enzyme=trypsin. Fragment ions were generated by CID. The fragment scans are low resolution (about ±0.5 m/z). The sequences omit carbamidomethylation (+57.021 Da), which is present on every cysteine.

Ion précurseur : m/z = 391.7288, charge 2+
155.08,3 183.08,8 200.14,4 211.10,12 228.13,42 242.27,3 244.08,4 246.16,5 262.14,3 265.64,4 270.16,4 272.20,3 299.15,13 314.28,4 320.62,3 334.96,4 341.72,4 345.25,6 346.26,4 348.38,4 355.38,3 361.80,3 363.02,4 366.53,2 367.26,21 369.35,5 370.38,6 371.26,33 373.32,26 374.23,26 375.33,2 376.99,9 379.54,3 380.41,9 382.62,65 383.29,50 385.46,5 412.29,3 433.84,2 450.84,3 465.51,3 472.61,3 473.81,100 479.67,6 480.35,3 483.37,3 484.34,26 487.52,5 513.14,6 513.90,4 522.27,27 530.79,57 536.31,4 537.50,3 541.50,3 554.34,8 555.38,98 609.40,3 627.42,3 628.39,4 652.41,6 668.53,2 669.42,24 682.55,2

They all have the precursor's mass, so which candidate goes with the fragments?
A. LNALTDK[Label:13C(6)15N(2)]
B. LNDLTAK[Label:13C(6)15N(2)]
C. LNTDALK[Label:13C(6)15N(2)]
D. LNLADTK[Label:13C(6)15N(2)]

A - LNALTDK[Label:13C(6)15N(2)].

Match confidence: secure, 99%
What each peak is: y1 (155.08), y2 (270.16), y3 (371.26), y4 (484.34), y5 (555.38), y6 (669.42), b2 (228.13), b3 (299.15), b4 (412.29), b6 (628.39), y6-NH3 (652.41), b2-NH3 (211.10), a2 (200.14), precursor-H2O²⁺ (382.62)